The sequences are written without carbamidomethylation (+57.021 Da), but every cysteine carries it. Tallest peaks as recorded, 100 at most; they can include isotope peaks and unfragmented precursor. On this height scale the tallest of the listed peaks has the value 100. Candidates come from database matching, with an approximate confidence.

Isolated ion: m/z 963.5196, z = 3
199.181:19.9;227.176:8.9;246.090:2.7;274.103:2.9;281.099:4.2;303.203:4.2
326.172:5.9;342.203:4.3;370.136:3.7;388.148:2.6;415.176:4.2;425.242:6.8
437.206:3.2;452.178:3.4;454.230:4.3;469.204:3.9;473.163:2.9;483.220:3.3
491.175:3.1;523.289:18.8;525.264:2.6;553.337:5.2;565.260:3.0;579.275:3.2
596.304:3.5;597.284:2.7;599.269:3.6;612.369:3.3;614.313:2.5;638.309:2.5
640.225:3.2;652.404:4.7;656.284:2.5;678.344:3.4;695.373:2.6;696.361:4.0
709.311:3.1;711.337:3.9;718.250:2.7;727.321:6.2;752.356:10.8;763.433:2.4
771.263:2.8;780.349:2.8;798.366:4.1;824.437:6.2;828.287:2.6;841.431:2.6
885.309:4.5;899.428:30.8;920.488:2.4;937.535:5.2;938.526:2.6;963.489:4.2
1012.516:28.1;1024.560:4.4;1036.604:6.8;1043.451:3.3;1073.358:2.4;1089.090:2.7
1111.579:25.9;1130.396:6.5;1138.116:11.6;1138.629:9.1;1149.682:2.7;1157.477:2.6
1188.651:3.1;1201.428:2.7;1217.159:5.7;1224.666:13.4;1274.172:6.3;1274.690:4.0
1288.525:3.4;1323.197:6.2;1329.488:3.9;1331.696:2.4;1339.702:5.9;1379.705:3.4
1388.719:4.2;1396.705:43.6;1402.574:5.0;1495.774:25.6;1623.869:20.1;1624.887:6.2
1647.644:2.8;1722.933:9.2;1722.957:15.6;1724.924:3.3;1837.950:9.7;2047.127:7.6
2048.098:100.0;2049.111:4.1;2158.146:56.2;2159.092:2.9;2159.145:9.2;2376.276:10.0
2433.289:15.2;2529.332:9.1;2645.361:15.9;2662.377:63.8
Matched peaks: [(303.203, "y3+"), (523.289, "y5+"), (638.309, "y6+"), (752.356, "y7+"), (899.428, "y8+"), (1012.516, "y9+"), (1111.579, "y10+"), (1224.666, "y11+"), (1339.702, "y12+"), (1396.705, "y13+"), (1495.774, "y14+"), (1623.869, "y15+"), (1722.933, "y16+"), (1837.950, "y17+"), (2048.098, "y19+"), (1024.560, "y19++"), (1138.116, "y21++"), (2376.276, "y22+"), (1188.651, "y22++"), (2433.289, "y23+"), (1217.159, "y23++"), (1274.172, "y24++"), (2662.377, "y25+"), (1331.696, "y25++"), (227.176, "b2+"), (342.203, "b3+"), (614.313, "b6+"), (841.431, "b8+"), (1379.705, "y13-NH3+"), (2158.146, "y20-H2O+"), (2529.332, "y24-H2O+"), (2645.361, "y25-NH3+"), (1323.197, "y25-NH3++"), (596.304, "b6-H2O+"), (597.284, "b6-NH3+"), (695.373, "b7-H2O+"), (696.361, "b7-NH3+"), (920.488, "b9-H2O+"), (824.437, "b16-NH3++"), (199.181, "a2+"), (326.172, "internal-PLD"), (388.148, "internal-DNGT"), (425.242, "internal-PLDV"), (454.230, "internal-QPLD"), (553.337, "internal-PLDVK"), (652.404, "internal-PLDVKV"), (2049.111, "y19+ isotope"), (2159.145, "y20-H2O+ isotope")]
Peptide call: ILDNGTVQPLDVKVGDIVIFNDGYGVK (confidence 99%)
Mods: none; Theoretical neutral mass: 2887.5331 Da; Precursor mass error: +1.3 ppm; Bonds covered: 20 of 26; From protein: Co-chaperonin GroES (groES, P0A1D5); Location: 48-74; Neutral mass: 2887.537 Da
Likely interfering peptide: SDAPDLGAAGGMGGMGGMGGMM (2+), giving b3+ 274.103, y2+ 281.099, b6+ 599.269, y7+ 640.225, b7+ 656.284, b8+ 727.321, y8+ 771.263, b9+ 798.366, y9+ 828.287, y10+ 885.309, b12+ 1043.451, y13+ 1130.396, y14+ 1201.428, b15+ 1288.525, y16+ 1329.488, b17+ 1402.574, b20+ 1647.644

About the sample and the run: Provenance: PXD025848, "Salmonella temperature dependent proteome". Sample origin: Salmonella enterica subsp. enterica serovar Typhimurium str. 14028S. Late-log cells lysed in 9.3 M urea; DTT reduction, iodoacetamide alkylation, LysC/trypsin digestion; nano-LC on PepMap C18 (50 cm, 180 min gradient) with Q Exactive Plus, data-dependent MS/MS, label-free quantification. The digest was prepared with trypsin.